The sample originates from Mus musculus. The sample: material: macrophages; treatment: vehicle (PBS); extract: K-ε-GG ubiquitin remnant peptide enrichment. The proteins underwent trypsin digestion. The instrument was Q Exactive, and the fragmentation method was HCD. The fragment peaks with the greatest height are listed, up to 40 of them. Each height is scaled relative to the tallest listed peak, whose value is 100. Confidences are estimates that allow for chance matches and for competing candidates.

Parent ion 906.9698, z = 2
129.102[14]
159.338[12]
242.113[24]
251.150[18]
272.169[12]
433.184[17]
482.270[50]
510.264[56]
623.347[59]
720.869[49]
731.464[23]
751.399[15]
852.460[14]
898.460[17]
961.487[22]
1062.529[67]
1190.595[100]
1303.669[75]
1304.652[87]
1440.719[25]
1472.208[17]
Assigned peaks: 961.49 (y8), 1062.53 (y9), 1190.60 (y10), 1303.67 (y11), 1440.72 (y12), 720.87 (y12(2+)), 510.26 (b5), 623.35 (b6), 751.40 (b7), 852.46 (b8), 433.18 (y3-NH3), 242.11 (b3-H2O), 482.27 (a5), 898.46 (prec-NH3(2+)), 251.15 (internal-LH)
Best candidate: ASTLHLQTGNLLNW(diox)GR
Probability correct: 35%
Also possible: none close
Observed mass: 1811.925 Da